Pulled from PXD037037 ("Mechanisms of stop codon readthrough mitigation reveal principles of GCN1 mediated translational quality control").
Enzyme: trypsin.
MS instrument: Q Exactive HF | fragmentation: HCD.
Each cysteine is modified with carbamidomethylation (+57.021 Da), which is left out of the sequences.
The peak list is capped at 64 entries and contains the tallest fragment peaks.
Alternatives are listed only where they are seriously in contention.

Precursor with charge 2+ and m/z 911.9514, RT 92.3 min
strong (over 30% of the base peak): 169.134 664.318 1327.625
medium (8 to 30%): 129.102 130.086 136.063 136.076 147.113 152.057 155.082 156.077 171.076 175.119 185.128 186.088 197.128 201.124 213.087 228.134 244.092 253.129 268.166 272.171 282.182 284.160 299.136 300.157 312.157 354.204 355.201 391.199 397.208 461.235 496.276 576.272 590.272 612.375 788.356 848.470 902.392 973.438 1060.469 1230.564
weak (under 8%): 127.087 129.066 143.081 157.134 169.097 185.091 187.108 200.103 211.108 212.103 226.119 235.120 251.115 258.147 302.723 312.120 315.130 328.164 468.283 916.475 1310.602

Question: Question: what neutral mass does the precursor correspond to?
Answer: 1821.888 Da, i.e. (m/z − 1.00728) × 2.

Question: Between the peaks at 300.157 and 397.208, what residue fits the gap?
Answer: A residue mass of 97.053, that of proline (P), matches the observed gap of 97.051.

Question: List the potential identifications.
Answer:
- LADPVPGISANPDESNAR (0.99)

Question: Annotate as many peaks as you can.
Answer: 157.134 a(2), 175.119 y(1), 185.128 b(2), 258.147 GIS internal, 268.166 PGI internal, 300.157 b(3), 312.157 DPV internal, 397.208 b(4), 468.283 a(5), 496.276 b(5), 576.272 y(5), 664.318 y(13)++, 788.356 y(7), 902.392 y(8), 973.438 y(9), 1060.469 y(10), 1230.564 y(12), 1310.602 y(13)-NH3, 1327.625 y(13)

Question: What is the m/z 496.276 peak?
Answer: The ion observed at m/z 496.276 is b(5). It represents the first 5 residues (LADPV), charge 1+.

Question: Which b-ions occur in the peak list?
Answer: b2, b3, b4 and b5.

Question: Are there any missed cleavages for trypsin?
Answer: No missed sites.